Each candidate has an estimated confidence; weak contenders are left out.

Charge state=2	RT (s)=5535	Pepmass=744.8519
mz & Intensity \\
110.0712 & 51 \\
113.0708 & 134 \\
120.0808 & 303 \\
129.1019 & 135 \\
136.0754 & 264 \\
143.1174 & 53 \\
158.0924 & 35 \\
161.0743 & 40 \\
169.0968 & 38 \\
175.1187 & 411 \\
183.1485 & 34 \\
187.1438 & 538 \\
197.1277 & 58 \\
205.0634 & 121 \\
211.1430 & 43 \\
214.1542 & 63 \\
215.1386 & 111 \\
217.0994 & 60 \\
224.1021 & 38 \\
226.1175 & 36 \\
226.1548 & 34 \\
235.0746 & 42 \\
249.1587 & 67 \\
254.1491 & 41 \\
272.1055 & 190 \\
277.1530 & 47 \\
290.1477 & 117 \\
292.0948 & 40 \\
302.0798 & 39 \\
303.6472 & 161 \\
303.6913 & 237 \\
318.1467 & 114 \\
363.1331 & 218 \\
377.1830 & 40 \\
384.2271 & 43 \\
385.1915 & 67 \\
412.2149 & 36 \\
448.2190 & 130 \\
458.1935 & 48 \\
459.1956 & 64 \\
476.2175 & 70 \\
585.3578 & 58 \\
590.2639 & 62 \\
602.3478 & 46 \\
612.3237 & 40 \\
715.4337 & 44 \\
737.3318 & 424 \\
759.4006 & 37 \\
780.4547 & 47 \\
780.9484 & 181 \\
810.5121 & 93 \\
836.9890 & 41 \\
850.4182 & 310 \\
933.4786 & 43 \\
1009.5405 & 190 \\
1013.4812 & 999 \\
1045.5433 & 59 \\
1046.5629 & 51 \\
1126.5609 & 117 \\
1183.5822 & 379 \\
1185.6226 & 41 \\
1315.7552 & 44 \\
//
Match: ASM(ox)GIYIFNWDR (0.99)
Monoisotopic mass: 1487.6867 Da
Measured neutral mass: 1487.689 Da
Order not shown by the fragments: A1-M3
Fragment annotation: 175.12: y1 +R; 290.15: y2 +D; 590.26: y4 +NW; 737.33: y5 +F; 850.42: y6 +I; 1126.56: y8 +IY; 1183.58: y9 +G; 363.13: b4; 476.22: b5 +I; 1013.48: b9; 158.09: y1-NH3; 459.20: y3-NH3; 412.21: b5-CH4SO; 448.22: a5; 205.06: int M(ox)G; 235.07: int SM(ox); 249.16: int IY-CO; 277.15: int IY; 292.09: int SM(ox)G; 318.15: int M(ox)GI; 120.08: Imm-F; 136.08: Imm-Y

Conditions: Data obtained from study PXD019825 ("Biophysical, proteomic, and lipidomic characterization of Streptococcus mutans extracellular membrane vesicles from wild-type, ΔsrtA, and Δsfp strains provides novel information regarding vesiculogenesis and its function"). Species: Streptococcus mutans serotype C. Conditions of this sample: material: cytoplasmic membrane; medium: Terleckyj defined medium; genotype: wild type. Enzymatic digestion was performed using trypsin. Instrument | Q Exactive HF.